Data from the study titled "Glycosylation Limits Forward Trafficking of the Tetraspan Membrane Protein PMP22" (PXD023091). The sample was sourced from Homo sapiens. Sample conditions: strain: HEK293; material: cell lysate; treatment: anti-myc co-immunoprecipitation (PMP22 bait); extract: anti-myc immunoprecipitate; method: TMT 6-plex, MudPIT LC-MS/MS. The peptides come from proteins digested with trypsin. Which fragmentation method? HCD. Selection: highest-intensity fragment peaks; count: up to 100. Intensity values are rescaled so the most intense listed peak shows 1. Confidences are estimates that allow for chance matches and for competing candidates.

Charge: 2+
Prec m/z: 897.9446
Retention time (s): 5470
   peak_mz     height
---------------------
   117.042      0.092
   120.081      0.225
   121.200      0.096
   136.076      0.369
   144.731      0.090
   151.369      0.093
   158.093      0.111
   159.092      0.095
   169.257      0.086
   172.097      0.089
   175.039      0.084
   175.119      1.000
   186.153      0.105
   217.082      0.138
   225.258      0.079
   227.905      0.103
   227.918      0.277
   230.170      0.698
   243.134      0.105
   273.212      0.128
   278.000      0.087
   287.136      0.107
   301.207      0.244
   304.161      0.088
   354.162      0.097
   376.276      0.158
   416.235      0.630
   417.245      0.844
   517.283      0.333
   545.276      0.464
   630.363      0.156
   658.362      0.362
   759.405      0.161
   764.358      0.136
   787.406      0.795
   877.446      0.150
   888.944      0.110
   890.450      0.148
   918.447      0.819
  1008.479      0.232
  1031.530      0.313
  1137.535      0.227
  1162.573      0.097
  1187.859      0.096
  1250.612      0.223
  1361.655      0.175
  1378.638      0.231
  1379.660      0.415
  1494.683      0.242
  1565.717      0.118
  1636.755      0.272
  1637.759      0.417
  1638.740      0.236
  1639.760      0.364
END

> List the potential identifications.
* [TMT6plex]-ADEIEMIMTDLER, high

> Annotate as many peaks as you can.
y1-NH3 158.09
y1 175.12
int. TD 217.08
intact tag 230.17
int. EI 243.13
a1 273.21
y2-NH3 287.14
b1 301.21
y2 304.16
b2 416.24
y3 417.25
a3 517.28
b3 545.28
a4 630.36
b4 658.36
a5 759.41
y6 764.36
b5 787.41
y7 877.45
prec-H2O^2 888.94
a6 890.45
b6 918.45
y8 1008.48
b7 1031.53
y9 1137.54
b8 1162.57
y10 1250.61
y11-H2O 1361.66
b10 1378.64
y11 1379.66
y12 1494.68